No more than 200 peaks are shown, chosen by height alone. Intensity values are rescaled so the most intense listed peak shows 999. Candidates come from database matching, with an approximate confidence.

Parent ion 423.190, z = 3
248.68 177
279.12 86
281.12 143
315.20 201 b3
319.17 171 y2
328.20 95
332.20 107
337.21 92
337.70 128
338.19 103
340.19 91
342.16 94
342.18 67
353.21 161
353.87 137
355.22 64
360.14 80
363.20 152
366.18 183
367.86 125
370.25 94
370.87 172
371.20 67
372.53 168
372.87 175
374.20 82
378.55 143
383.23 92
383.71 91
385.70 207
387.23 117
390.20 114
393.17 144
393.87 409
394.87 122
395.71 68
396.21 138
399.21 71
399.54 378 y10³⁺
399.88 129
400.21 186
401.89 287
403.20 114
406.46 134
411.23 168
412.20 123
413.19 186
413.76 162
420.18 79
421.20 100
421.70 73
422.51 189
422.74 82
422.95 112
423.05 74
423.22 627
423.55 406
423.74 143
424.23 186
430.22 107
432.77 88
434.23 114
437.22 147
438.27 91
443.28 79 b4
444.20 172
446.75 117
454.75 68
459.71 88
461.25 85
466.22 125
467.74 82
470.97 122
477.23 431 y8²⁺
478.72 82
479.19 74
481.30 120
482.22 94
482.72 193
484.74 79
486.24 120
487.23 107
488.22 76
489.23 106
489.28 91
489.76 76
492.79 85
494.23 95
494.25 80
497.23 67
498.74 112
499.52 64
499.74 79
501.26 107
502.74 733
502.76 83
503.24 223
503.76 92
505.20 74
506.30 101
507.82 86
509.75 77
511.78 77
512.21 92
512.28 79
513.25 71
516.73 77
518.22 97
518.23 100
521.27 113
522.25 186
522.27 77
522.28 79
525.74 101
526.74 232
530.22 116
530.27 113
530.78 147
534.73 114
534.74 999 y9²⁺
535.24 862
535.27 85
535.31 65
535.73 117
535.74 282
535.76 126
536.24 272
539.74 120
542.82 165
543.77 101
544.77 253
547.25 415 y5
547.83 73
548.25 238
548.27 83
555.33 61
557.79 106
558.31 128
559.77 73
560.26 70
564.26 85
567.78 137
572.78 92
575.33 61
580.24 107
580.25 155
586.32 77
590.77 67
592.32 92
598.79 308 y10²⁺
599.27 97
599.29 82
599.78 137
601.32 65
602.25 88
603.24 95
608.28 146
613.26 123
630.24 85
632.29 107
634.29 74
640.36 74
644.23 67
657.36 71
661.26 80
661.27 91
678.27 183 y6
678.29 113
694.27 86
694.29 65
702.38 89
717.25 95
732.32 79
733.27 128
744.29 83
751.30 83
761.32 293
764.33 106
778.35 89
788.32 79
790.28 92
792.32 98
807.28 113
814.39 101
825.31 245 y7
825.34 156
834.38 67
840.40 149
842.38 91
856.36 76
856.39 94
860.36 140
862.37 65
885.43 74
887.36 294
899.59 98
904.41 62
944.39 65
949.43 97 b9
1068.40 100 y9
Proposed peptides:
  AKDKM(+15.99)MNGGHY (70%)
  AKDKMM(+15.99)NGGHY (25%)
Organism: Homo sapiens | Precursor neutral mass: 1266.548 Da

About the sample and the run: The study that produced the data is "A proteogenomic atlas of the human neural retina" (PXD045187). Species sampled: Homo sapiens. Sample details: material: neural retina; clinical group: healthy (no visual impairment). The protease used was chymotrypsin. Instrument = timsTOF Pro 2. Fragment tolerance: 0.5 m/z.